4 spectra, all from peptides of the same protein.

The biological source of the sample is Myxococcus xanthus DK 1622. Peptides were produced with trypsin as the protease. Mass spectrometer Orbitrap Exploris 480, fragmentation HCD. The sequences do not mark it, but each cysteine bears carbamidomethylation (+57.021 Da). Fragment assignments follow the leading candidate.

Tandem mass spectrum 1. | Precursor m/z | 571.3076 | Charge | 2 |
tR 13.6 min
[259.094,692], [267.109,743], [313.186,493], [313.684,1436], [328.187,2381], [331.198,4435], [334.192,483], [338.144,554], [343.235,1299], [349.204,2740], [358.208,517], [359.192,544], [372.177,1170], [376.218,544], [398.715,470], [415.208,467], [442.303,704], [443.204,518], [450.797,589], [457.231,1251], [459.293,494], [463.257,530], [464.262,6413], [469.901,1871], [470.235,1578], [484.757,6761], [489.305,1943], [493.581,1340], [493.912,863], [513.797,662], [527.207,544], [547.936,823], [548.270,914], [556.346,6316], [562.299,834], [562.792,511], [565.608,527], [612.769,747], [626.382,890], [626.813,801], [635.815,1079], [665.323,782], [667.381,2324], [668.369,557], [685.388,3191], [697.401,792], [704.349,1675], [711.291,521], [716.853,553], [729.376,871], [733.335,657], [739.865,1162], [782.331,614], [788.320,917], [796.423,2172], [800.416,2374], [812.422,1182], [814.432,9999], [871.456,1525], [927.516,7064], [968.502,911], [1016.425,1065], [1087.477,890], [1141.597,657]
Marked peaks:
- 259.094: int EE
- 313.186: y3-18
- 328.187: b3
- 331.198: y3
- 334.192: y6-18(2+)
- 372.177: int IEE
- 398.715: y7-18(2+)
- 457.231: b4
- 459.293: y4
- 464.262: y8(2+)
- 513.797: y9(2+)
- 556.346: y5
- 562.299: parent-18(2+)
- 562.792: parent-17(2+)
- 667.381: y6-18
- 668.369: y6-17
- 685.388: y6
- 796.423: y7-18
- 814.432: y7
- 927.516: y8
ID: DVIEEPKPSK
Assignment confidence: secure, 99%
Other possibilities: none

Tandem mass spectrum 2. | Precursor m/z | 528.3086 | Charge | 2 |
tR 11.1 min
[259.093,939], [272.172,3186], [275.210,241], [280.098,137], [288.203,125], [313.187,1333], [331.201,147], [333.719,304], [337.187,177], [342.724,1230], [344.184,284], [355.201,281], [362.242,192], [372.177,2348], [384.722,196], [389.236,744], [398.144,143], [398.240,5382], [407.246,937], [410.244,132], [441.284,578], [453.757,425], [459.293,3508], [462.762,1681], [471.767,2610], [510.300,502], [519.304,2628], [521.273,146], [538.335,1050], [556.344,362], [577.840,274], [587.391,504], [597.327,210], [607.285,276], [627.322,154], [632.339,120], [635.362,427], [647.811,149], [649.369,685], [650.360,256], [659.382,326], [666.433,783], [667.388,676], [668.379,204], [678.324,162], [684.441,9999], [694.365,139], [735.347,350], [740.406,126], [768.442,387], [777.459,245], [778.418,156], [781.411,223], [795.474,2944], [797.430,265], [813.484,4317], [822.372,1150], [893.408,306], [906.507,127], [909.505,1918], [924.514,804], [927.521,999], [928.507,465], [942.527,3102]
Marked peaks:
- 259.093: int EE
- 275.210: y2
- 313.187: int KPS
- 333.719: y6-18(2+)
- 337.187: int EPK-18
- 342.724: y6(2+)
- 344.184: a3
- 355.201: int EPK
- 362.242: y3
- 372.177: b3
- 398.240: y7-18(2+)
- 407.246: y7(2+)
- 441.284: y4-18
- 459.293: y4
- 462.762: y8-18(2+)
- 471.767: y8(2+)
- 519.304: parent-18(2+)
- 538.335: int PKPSK
- 587.391: y5
- 597.327: b5
- 666.433: y6-18
- 684.441: y6
- 781.411: b7
- 795.474: y7-18
- 813.484: y7
- 909.505: b8
- 924.514: y8-18
- 942.527: y8
ID: IEEPKPSKK
Assignment confidence: secure, 99%
Other possibilities: none

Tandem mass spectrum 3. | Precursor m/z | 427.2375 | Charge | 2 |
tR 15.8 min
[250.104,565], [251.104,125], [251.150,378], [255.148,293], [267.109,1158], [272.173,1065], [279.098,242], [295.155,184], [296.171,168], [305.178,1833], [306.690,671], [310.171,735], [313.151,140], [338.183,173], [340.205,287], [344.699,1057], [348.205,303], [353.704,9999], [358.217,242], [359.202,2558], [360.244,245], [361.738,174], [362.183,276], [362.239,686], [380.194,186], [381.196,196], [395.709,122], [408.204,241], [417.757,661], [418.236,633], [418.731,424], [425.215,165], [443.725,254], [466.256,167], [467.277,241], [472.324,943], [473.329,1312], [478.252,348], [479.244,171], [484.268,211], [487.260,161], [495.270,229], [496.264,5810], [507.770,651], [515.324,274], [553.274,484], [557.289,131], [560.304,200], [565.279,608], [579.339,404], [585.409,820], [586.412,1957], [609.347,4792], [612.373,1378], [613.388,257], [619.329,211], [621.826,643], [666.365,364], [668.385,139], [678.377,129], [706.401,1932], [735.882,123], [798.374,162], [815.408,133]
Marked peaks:
- 251.150: int LH
- 255.148: y2-17
- 272.173: y2
- 296.171: y5-18(2+)
- 305.178: y5(2+)
- 338.183: int LHS
- 340.205: b3-18
- 344.699: y6-18(2+)
- 348.205: int PLH
- 353.704: y6(2+)
- 358.217: b3
- 359.202: y3
- 418.236: parent-18(2+)
- 467.277: a4
- 478.252: y4-18
- 495.270: b4
- 496.264: y4
- 609.347: y5
- 706.401: y6
ID: FPLHSPR
Assignment confidence: secure, 98%
Other possibilities: none

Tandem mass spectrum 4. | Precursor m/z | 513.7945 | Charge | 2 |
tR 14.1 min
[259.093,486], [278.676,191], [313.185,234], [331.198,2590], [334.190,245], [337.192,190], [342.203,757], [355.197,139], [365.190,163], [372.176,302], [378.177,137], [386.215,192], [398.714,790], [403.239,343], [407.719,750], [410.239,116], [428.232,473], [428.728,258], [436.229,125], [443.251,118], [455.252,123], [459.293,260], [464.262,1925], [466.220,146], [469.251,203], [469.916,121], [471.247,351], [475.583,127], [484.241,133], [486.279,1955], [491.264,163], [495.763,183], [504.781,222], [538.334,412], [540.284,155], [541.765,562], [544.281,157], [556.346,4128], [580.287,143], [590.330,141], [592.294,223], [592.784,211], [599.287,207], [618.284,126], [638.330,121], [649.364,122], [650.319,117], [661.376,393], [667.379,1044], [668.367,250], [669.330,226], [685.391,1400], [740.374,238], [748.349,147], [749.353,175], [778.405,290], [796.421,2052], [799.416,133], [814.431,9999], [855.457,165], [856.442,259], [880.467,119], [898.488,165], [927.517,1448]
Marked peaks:
- 259.093: int EE
- 278.676: y5(2+)
- 313.185: y3-18
- 331.198: y3
- 334.190: y6-18(2+)
- 342.203: b3
- 355.197: int EPK
- 372.176: int IEE
- 398.714: y7-18(2+)
- 407.719: y7(2+)
- 410.239: int PKPS
- 443.251: a4
- 455.252: y8-18(2+)
- 459.293: y4
- 464.262: y8(2+)
- 471.247: b4
- 484.241: int EEPK
- 538.334: y5-18
- 556.346: y5
- 667.379: y6-18
- 668.367: y6-17
- 685.391: y6
- 796.421: y7-18
- 814.431: y7
- 927.517: y8
ID: VIEEPKPSK
Assignment confidence: secure, 99%
Other possibilities: none

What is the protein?
Large ribosomal subunit protein bL19 (rplS, Q1D6I1).

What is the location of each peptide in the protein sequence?
FPLHSPR (75-81), DVIEEPKPSK (112-121), VIEEPKPSK (113-121), IEEPKPSKK (114-122).

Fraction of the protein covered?
Coverage by residue: 18 of 127 (14%).